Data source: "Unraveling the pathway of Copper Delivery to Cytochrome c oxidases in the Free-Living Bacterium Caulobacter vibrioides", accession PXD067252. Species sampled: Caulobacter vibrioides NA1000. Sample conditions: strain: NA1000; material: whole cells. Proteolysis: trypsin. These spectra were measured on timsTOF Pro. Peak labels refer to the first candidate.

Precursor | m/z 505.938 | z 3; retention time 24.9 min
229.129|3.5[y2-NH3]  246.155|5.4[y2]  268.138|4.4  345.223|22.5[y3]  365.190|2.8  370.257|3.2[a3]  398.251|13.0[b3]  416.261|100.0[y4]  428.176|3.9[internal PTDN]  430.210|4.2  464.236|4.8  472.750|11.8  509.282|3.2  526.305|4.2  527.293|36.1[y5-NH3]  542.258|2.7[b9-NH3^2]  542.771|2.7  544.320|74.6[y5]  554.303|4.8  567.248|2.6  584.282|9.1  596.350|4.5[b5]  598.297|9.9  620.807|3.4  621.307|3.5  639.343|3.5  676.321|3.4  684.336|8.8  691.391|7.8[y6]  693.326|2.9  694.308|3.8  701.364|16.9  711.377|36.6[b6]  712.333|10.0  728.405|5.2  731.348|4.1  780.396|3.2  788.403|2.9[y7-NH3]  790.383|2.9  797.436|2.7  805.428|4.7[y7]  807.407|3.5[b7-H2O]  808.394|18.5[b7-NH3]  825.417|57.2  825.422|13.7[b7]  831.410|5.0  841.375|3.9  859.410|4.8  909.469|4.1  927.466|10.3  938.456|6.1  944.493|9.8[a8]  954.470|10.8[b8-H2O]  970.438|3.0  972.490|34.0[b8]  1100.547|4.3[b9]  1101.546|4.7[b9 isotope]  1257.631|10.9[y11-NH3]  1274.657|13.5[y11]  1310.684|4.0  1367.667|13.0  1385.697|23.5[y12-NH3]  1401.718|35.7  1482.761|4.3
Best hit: IQRPTDNFQAVAR
Confidence: very strong
Formula: C65H106N22O20 | Monoisotopic mass: 1514.7954 Da | Intensity explained: 62%